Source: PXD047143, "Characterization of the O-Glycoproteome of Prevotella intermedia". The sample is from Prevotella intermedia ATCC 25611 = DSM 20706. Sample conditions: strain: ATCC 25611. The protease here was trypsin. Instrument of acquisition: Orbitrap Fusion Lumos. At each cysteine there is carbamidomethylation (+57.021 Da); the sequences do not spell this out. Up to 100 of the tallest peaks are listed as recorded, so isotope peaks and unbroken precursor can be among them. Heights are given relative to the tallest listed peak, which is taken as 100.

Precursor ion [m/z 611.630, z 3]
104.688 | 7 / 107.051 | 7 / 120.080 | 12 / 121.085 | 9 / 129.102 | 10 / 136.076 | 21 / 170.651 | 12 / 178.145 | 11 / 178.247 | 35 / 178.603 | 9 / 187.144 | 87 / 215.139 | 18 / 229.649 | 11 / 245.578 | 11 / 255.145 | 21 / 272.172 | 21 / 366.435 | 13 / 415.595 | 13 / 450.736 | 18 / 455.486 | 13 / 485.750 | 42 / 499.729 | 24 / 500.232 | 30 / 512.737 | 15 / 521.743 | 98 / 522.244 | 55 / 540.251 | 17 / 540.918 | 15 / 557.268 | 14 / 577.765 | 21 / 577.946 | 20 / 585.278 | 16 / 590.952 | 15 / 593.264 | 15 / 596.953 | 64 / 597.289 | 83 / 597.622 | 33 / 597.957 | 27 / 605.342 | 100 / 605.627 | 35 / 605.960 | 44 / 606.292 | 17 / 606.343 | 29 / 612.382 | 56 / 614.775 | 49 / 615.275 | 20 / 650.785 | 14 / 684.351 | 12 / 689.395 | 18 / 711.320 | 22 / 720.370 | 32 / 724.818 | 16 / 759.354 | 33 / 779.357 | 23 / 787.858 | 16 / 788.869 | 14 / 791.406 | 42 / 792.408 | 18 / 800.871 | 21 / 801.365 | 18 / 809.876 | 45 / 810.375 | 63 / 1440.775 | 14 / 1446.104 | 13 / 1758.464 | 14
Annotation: 272.17 y2, 605.34 y5, 720.37 y6, 791.41 y7, 577.77 y10(2+), 759.35 y13(2+), 809.88 y14(2+), 540.25 y14(3+), 577.95 y15(3+), 215.14 b2, 255.15 y2-NH3, 800.87 y14-H2O(2+), 187.14 a2, 605.63 precursor-H2O(3+), 605.96 precursor-NH3(3+), 136.08 Y immonium, 606.29 precursor-NH3(3+) 13C, 792.41 y7 13C, 810.38 y14(2+) 13C
Suggested sequence: TLTYSLPLDADGYIPR with a calcium ion in place of two protons (+37.947 Da) (unlocalised)
Assignment confidence: toss-up
Precursor neutral mass: 1831.868 Da